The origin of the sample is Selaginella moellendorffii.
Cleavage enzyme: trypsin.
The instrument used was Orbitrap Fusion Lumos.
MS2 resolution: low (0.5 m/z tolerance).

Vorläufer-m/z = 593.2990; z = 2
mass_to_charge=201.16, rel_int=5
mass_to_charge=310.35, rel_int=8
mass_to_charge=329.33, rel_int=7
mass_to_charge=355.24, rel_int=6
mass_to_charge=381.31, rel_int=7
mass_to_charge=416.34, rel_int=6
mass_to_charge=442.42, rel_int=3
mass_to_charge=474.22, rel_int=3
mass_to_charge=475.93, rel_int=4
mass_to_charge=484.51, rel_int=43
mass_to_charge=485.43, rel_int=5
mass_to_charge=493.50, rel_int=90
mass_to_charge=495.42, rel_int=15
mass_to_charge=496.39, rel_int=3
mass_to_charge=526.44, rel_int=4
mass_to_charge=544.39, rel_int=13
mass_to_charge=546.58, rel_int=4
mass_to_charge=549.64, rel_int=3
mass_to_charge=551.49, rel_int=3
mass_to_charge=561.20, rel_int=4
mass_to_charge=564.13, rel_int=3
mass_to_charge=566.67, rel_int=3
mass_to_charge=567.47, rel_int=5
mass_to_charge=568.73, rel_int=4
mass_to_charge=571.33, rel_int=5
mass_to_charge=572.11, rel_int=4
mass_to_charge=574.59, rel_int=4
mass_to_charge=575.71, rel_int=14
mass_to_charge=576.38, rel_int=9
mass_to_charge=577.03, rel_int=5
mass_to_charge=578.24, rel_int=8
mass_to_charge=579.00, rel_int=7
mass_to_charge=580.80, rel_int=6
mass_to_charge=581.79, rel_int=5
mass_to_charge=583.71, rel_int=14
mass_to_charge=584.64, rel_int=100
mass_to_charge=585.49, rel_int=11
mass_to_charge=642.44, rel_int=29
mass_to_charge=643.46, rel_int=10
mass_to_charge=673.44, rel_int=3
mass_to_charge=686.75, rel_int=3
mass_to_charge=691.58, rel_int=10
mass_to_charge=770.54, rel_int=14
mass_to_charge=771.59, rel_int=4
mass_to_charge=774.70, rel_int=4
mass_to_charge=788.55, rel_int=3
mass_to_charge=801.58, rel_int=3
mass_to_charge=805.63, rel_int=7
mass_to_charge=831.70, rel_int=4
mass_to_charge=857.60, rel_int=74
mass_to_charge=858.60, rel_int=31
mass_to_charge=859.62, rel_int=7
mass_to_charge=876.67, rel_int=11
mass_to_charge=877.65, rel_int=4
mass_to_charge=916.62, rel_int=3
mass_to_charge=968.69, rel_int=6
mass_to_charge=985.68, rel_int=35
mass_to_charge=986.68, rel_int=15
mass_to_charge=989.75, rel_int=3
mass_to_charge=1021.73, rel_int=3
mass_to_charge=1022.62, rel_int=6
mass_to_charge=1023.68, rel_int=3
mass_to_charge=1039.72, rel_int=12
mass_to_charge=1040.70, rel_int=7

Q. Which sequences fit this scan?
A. {"SLQSQFNAYK": "almost certain"}

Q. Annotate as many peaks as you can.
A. y2 = 310.35; y3 = 381.31; y4 = 495.42; y5 = 642.44; y6 = 770.54; y7 = 857.60; y8 = 985.68; y8++ = 493.50; b3 = 329.33; b4 = 416.34; b5 = 544.39; b6 = 691.58; b7 = 805.63; b8 = 876.67; b9 = 1039.72; y8-NH3 = 968.69; y8-H2O++ = 484.51; b5-H2O = 526.44; b6-H2O = 673.44; b7-NH3 = 788.55; b9-H2O = 1021.73; b9-NH3 = 1022.62; prec-H2O++ = 584.64; y4 M+1 = 496.39; y5 M+1 = 643.46; y6 M+1 = 771.59; y7 M+1 = 858.60; b8 M+1 = 877.65; y8 M+1 = 986.68; b9-NH3 M+1 = 1023.68; b9 M+1 = 1040.70

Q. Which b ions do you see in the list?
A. b3, b4, b5, b6, b7, b8 and b9.

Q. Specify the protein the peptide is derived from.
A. alpha,alpha-trehalose-phosphate synthase (UDP-forming) (TPS2, D8T2E5), residues 232 to 241.

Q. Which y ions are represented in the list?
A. y2, y3, y4, y5, y6, y7 and y8.